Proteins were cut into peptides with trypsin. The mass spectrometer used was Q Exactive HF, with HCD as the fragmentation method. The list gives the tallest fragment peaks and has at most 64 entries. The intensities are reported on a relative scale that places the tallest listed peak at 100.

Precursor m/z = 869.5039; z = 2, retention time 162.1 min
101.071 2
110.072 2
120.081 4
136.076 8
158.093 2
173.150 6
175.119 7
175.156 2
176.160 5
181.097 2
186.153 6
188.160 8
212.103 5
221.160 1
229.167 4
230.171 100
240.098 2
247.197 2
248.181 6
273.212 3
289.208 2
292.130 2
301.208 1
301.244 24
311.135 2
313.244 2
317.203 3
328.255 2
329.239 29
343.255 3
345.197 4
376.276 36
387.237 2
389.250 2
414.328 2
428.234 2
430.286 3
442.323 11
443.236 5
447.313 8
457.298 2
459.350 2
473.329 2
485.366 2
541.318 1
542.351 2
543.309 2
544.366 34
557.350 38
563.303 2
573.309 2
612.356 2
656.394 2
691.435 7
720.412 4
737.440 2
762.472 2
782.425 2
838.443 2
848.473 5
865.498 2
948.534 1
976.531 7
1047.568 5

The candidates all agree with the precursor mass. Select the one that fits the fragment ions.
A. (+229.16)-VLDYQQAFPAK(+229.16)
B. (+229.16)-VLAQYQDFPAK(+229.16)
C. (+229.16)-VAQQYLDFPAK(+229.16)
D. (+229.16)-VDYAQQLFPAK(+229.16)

A, peptide (+229.16)-VLDYQQAFPAK(+229.16). Count the b and y ions that match: 12 for A, 7 for B, 7 for C and 6 for D.

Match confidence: secure
Fragment matches: [(376.276, "y(1) +K(+229.16)"), (447.313, "y(2) +A"), (544.366, "y(3) +P"), (691.435, "y(4) +F"), (762.472, "y(5) +A"), (329.239, "b(1) +(+229.16)-V"), (442.323, "b(2) +L"), (557.350, "b(3) +D"), (720.412, "b(4) +Y"), (848.473, "b(5) +Q"), (976.531, "b(6) +Q"), (1047.568, "b(7) +A"), (430.286, "y(2)-NH3"), (301.244, "a(1)"), (414.328, "a(2)"), (948.534, "a(6)"), (292.130, "YQ internal"), (101.071, "immonium Q"), (120.081, "immonium F"), (136.076, "immonium Y"), (230.171, "whole tag")]